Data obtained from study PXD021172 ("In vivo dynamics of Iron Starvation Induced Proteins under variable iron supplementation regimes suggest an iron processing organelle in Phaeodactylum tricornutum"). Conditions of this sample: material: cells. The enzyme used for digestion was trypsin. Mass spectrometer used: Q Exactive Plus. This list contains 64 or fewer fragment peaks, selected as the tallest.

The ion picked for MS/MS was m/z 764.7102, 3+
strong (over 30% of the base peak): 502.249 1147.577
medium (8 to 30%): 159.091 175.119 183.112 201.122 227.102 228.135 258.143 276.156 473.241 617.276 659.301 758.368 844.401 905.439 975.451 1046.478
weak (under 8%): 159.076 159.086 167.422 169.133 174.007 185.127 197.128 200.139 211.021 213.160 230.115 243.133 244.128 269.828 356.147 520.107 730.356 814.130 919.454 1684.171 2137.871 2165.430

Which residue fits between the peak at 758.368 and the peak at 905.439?
The step is 147.071; phenylalanine (F) has residue mass 147.068 and matches it.

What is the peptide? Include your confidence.
VPFLDADFLEVAMNLDPEEK - very high

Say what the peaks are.
- 276.156: y2
- 502.249: y4
- 617.276: y5
- 730.356: y6
- 844.401: y7
- 975.451: y8
- 1046.478: y9
- 197.128: b2
- 758.368: b7
- 905.439: b8
- 258.143: y2-H2O
- 169.133: a2
- 200.139: int. NL-CO
- 227.102: int. PE
- 228.135: int. NL
- 243.133: int. LE
- 356.147: int. PEE
- 473.241: int. PFLD
- 659.301: int. PFLDAD